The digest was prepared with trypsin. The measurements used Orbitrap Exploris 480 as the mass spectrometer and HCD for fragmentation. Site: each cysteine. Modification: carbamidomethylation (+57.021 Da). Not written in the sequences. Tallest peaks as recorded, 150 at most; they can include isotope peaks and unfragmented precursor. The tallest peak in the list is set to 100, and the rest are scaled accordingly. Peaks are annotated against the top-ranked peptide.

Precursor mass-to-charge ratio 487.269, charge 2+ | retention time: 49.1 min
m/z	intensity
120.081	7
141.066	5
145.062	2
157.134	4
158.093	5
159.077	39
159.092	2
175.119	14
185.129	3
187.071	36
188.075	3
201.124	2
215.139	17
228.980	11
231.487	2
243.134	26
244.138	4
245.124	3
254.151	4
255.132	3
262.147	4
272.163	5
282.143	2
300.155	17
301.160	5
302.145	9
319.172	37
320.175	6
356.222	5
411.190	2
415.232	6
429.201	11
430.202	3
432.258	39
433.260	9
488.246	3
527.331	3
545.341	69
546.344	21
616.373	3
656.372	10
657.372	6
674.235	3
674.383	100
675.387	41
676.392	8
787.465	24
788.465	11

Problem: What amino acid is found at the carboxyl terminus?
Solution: R, that is, arginine.

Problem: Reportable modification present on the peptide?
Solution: No modification to report.

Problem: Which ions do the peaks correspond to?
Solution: y1 = 175.119; y2 = 262.147; y3 = 319.172; y4 = 432.258; y5 = 545.341; y6 = 674.383; y7 = 787.465; b2 = 187.071; b3 = 300.155; b4 = 429.201; y1-NH3 = 158.093; y2-H2O = 244.138; y2-NH3 = 245.124; y3-H2O = 301.160; y3-NH3 = 302.145; y4-NH3 = 415.232; y5-H2O = 527.331; y6-H2O = 656.372; b3-H2O = 282.143; b4-H2O = 411.190; a2 = 159.077; a3 = 272.163; int. GS = 145.062; int. AI-CO = 157.134; int. AI = 185.129; int. IE-CO = 215.139; int. IE = 243.134; b2 isotope = 188.075; y3 isotope = 320.175; b4 isotope = 430.202; y4 isotope = 433.260; y5 isotope = 546.344; y6-H2O isotope = 657.372; y6 isotope = 675.387; y6 2nd isotope = 676.392; y7 isotope = 788.465

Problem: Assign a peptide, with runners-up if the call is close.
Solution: DAIELLGSR
Confidence: 0.99

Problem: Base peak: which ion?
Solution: That's y6 at m/z 674.383, in other words the last 6 residues (ELLGSR), charge 1+.

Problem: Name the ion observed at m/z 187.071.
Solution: m/z 187.071 is due to b2, that is, the first 2 residues (DA), charge 1+.